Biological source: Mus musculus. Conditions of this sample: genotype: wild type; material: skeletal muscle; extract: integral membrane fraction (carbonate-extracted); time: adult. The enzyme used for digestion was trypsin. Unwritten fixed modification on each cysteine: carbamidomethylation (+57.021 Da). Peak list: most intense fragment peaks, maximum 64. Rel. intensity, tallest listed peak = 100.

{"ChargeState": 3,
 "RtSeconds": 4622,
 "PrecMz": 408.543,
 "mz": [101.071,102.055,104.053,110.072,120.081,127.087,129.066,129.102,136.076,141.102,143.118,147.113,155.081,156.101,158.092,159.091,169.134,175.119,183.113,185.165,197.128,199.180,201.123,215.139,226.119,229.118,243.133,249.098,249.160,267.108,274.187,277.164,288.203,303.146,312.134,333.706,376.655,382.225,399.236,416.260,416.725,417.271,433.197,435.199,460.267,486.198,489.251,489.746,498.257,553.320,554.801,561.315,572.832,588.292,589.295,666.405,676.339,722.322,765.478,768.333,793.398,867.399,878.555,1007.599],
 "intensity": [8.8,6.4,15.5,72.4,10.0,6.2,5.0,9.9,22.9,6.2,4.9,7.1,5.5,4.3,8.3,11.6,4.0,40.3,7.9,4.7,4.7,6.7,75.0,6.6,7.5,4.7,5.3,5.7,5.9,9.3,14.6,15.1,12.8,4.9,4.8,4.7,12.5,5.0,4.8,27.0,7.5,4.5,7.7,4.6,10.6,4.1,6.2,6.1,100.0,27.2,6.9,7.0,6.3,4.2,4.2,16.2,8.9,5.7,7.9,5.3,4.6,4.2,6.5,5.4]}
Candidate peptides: {"DLYRDTWVR": "99%"}
PTMs: none; Formula: C55H82N16O16; Calculated mass: 1222.6095 Da; Bond coverage: 8 of 8; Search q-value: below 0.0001; From protein: Mitochondrial fission process protein 1 (Mtfp1, Q9CRB8); Taxon: Mus musculus; Observed mass: 1222.607 Da; Residues the ladder does not order: none
Fragment matches: 136.076 = imm. Y, 158.092 = y1-NH3, 159.091 = imm. W, 175.119 = y1, 201.123 = a2, 229.118 = b2, 274.187 = y2, 416.725 = y6²⁺, 435.199 = internal YRD, 460.267 = y3, 489.251 = y7-H2O²⁺, 489.746 = y7-NH3²⁺, 498.257 = y7²⁺, 554.801 = y8²⁺, 561.315 = y4, 676.339 = y5